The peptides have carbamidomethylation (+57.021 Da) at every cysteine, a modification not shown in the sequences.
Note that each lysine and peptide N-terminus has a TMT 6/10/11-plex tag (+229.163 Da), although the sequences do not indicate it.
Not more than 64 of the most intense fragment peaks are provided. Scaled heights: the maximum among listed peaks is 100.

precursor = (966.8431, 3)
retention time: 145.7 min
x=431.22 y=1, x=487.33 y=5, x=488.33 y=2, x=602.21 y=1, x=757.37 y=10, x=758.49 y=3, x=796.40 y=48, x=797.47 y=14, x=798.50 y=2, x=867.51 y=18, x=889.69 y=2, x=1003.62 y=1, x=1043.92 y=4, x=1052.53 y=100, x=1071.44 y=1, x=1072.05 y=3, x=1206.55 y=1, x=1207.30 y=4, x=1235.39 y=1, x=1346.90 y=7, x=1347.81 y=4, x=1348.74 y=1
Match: SNPNDFPNIFVFRPLDPPDAAGIR, fairly high, 90%
Bonds covered: 4 of 23 | Source protein: X-ray repair cross-complementing protein 5 (PAPYR_2269, A0ABQ8UV38) | Organism: Paratrimastix pyriformis | Observed mass: 2897.507 Da | Residues the ladder does not order: S1-N2, P3-D5, F6-D16, P17-D19, A20-R24
Peaks accounted for:
431.22 → b2
487.33 → y5
488.33 → y5 iso1
757.37 → b5
758.49 → b5 iso1
796.40 → y8
797.47 → y8 iso1
1052.53 → b16^2
1072.05 → y19^2

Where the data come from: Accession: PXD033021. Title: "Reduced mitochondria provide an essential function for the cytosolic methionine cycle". The analysed material came from Paratrimastix pyriformis. Recorded for this sample: material: cells; tmt channels: differential centrifugation subcellular fractions (LOPIT). Proteins were proteolysed with trypsin. Precursors were fragmented using CID; instrument: Orbitrap Fusion. Fragment tolerance: 0.5 m/z.